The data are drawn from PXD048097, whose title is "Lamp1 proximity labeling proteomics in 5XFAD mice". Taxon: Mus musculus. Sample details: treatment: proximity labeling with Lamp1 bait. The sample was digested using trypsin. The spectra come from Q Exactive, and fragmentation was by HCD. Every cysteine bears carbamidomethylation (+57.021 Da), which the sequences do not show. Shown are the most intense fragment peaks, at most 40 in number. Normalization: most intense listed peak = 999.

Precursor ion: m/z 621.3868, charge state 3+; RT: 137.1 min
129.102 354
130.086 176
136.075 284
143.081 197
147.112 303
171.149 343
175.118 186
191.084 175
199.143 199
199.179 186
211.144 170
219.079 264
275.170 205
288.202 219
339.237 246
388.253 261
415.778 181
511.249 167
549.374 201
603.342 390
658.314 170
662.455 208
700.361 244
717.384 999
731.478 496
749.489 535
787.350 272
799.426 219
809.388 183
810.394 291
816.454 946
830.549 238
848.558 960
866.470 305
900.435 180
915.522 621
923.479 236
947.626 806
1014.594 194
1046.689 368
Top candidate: KPIPLLSVVVVNSQLQK - 99%
Modifications: none; Molecular formula: C86H152N22O23; Theoretical neutral mass: 1861.1401 Da; Mass error: -0.8 ppm; Explained intensity: 75%; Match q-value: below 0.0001; Neutral mass: 1861.139 Da; Order not fixed by the main ion series: K1-I3, P4-L5, S13-Q14
Ion assignments:
m/z 717.384: y6
m/z 848.558: b8
m/z 816.454: y7
m/z 947.626: b9
m/z 915.522: y8
m/z 749.489: b7
m/z 731.478: b7-H2O
m/z 603.342: y5
m/z 1046.689: b10
m/z 129.102: y1-H2O
m/z 171.149: int. VV-CO
m/z 147.112: y1
m/z 388.253: y3
m/z 339.237: b3
m/z 700.361: y6-NH3
m/z 830.549: b8-H2O
m/z 799.426: y7-NH3
m/z 662.455: b6
m/z 275.170: y2
m/z 549.374: b5
m/z 199.143: int. VV
m/z 1014.594: y9
m/z 415.778: b8-H2O^2+
m/z 130.086: y1-NH3
m/z 211.144: int. PI